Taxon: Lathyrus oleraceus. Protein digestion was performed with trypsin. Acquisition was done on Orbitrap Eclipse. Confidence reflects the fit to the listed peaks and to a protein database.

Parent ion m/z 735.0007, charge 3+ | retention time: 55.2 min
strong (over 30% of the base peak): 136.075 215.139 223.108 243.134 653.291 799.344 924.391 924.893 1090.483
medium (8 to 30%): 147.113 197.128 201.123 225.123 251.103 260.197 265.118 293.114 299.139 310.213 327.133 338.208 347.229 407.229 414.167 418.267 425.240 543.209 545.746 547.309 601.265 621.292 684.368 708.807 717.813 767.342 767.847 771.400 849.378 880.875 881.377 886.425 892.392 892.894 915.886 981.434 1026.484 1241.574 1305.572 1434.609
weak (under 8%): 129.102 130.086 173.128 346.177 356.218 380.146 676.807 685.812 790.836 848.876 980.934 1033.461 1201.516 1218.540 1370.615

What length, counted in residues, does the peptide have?
Residue count: 19.

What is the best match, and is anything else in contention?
{"ELISYYESQGM[+15.9949]DSHEASLK": 0.99}

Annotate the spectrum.
129.102 = y1-H2O, 130.086 = y1-NH3, 136.075 = imm(Y), 147.113 = y1, 201.123 = y4-NH3^2+, 215.139 = a2, 223.108 = internal-SY-CO, 225.123 = b2-H2O, 243.134 = b2, 251.103 = internal-SY, 260.197 = y2, 265.118 = internal-YE-CO, 293.114 = internal-YE, 299.139 = internal-YY-CO, 327.133 = internal-YY, 338.208 = b3-H2O, 347.229 = y3, 356.218 = b3, 380.146 = internal-YES, 414.167 = internal-SYY, 418.267 = y4, 425.240 = b4-H2O, 543.209 = internal-SYYE, 545.746 = y10^2+, 547.309 = y5, 601.265 = y11-NH3^2+, 621.292 = y12-CH4SO^2+, 653.291 = y12^2+, 684.368 = y6, 685.812 = y13-CH4SO^2+, 708.807 = y13-H2O^2+, 717.813 = y13^2+, 767.342 = y14-CH4SO^2+, 767.847 = y14-CH4SO^2+ isotope, 771.400 = y7, 790.836 = y14-NH3^2+, 799.344 = y14^2+, 848.876 = y15-CH4SO^2+, 849.378 = y15-CH4SO^2+ isotope, 880.875 = y15^2+, 881.377 = y15^2+ isotope, 886.425 = y8, 892.392 = y16-CH4SO^2+, 892.894 = y16-CH4SO^2+ isotope, 915.886 = y16-NH3^2+, 924.391 = y16^2+, 924.893 = y16^2+ isotope, 980.934 = y17^2+, 981.434 = y17^2+ isotope, 1026.484 = y10-CH4SO, 1033.461 = y9, 1090.483 = y10, 1201.516 = y11-NH3, 1218.540 = y11, 1241.574 = y12-CH4SO, 1305.572 = y12, 1370.615 = y13-CH4SO, 1434.609 = y13

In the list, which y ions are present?
y1, y2, y3, y4, y5, y6, y7, y8, y9, y10, y11, y12, y13, y14, y15, y16 and y17.